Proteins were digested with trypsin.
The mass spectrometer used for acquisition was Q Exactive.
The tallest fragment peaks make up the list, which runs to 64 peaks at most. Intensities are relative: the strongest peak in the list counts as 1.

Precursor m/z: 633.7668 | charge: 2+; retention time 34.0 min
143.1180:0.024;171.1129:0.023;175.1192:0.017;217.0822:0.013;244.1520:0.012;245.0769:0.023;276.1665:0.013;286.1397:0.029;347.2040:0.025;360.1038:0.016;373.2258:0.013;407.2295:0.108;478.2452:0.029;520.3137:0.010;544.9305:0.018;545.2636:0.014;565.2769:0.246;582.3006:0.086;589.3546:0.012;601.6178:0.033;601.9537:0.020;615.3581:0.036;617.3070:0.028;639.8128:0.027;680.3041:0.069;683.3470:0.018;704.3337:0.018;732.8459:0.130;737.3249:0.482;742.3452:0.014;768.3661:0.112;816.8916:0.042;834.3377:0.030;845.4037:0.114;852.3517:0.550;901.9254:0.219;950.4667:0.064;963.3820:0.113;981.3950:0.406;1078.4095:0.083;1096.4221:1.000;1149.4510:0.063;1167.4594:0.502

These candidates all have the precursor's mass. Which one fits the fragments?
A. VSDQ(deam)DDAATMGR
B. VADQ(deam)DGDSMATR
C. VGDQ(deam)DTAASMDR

Final answer: B, VADQ(deam)DGDSMATR. Count of matched b and y ions: 2 for A, 13 for B and 2 for C.

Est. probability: 0.99
Fragment annotation: 143.1180 = a(2), 171.1129 = b(2), 175.1192 = y(1), 217.0822 = int(DQ(deam)-28), 245.0769 = int(DQ(deam)), 276.1665 = y(2), 286.1397 = b(3), 347.2040 = y(3), 360.1038 = int(DQ(deam)D), 478.2452 = y(4), 565.2769 = y(5), 680.3041 = y(6), 737.3249 = y(7), 834.3377 = y(8)-18, 852.3517 = y(8), 963.3820 = y(9)-18, 981.3950 = y(9), 1078.4095 = y(10)-18, 1096.4221 = y(10), 1149.4510 = y(11)-18, 1167.4594 = y(11)